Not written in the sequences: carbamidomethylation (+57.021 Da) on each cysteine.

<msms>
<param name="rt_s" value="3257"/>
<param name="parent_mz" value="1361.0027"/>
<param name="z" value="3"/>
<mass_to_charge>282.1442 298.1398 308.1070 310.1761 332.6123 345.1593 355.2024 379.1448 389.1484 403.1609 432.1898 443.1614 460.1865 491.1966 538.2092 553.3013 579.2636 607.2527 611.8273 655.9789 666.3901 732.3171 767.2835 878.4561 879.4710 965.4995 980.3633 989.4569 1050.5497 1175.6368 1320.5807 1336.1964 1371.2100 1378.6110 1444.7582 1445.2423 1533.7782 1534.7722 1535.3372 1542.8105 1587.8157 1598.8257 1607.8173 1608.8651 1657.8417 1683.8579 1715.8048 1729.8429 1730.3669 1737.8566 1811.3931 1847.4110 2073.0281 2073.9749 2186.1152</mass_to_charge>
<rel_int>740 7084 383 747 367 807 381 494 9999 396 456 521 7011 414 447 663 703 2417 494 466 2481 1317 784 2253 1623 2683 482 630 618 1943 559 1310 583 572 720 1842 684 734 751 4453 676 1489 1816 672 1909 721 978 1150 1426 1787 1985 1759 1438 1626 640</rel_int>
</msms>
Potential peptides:
1) DCLAFCTEPVFASLANVLGNWENLPSPISPDIKDYK	probable, 90%
Precursor mass error: +5.2 ppm
Explained intensity: 61%
Protein: SCY1-like protein 2 (SCYL2, Q6P3W7)
Location: 113-148
Species: Homo sapiens
Precursor neutral mass: 4079.986 Da
Order taken from the database: D1-L3, T7-E8, P9-V10, A12-V17, G19-S26, P27-I28, P30-D31, K33-D34, Y35-K36
Assigned peaks: 310.1761 is y2, 553.3013 is y4, 666.3901 is y5, 878.4561 is y7, 965.4995 is y8, 1175.6368 is y10, 2073.0281 is y18, 2186.1152 is y19, 1371.2100 is y25^2, 1444.7582 is y26^2, 1542.8105 is y28^2, 1657.8417 is y30^2, 1737.8566 is y31^2, 1811.3931 is y32^2, 389.1484 is b3, 460.1865 is b4, 607.2527 is b5, 767.2835 is b6, 1533.7782 is y28-H2O^2, 1598.8257 is y29-NH3^2, 432.1898 is a4, 579.2636 is a5, 282.1442 is PSP internal, 308.1070 is FC internal, 345.1593 is CLA internal, 379.1448 is AFC internal

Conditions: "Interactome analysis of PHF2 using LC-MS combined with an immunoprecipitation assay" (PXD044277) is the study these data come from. Sample: Homo sapiens. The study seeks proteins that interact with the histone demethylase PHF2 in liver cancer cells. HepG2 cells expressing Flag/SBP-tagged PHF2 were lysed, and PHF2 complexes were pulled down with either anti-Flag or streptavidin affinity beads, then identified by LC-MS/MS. Conditions of this sample: strain: HepG2; material: cells; genotype: overexpression of Flag/SBP-tagged PHF2; extract: anti-Flag affinity pull-down; treatment: bait: Flag/SBP-PHF2. Cleavage enzyme: trypsin. Mass spectrometer: Q Exactive. Fragmentation method: HCD.